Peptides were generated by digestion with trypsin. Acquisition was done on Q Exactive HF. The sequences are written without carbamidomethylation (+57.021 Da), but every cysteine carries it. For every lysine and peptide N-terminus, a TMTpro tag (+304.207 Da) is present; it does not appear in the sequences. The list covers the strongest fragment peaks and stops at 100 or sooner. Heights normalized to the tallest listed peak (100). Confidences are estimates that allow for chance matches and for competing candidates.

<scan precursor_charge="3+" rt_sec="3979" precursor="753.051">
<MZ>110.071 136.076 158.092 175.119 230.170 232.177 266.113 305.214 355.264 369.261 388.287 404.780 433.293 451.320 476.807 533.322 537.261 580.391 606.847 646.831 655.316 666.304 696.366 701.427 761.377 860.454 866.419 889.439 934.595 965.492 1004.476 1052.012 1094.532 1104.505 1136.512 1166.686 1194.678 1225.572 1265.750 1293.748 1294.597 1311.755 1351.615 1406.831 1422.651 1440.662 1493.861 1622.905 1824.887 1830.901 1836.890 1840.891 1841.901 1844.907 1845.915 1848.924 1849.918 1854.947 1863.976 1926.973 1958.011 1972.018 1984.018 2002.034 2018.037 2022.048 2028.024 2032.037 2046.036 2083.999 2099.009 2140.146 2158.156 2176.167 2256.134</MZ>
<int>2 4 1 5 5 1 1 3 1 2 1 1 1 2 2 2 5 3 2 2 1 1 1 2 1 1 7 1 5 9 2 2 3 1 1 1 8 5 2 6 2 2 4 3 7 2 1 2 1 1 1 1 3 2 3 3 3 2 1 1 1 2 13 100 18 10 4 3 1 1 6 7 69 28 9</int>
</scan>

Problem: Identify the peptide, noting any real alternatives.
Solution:
1) KAGS(+79.97)MEVLSETSSSR, confident, 99%

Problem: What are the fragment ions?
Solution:
m/z 158.092: y1-17
m/z 175.119: y1
m/z 305.214: whole tag
m/z 369.261: b1(2+)
m/z 404.780: b2(2+)
m/z 433.293: b3(2+)
m/z 533.322: b5-98(2+)
m/z 537.261: y5
m/z 646.831: b6(2+)
m/z 666.304: y6
m/z 696.366: b7(2+)
m/z 866.419: y8
m/z 934.595: b4-98
m/z 965.492: y9
m/z 1094.532: y10
m/z 1194.678: b6-98
m/z 1225.572: y11
m/z 1293.748: b7-98
m/z 1294.597: y12-98
m/z 1351.615: y13-98
m/z 1406.831: b8-98
m/z 1422.651: y14-98
m/z 1493.861: b9-98
m/z 1622.905: b10-98

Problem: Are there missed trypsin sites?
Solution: Missed cleavage count: 1; located after K1.

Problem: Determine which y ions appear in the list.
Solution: y1, y5, y6, y8, y9, y10 and y11.

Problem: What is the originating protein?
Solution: Inositol hexakisphosphate and diphosphoinositol-pentakisphosphate kinase 1 (Ppip5k1, P0C644), residues 981 to 995 (shared; other genes: 1).

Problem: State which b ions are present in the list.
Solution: b1, b2, b3, b6 and b7.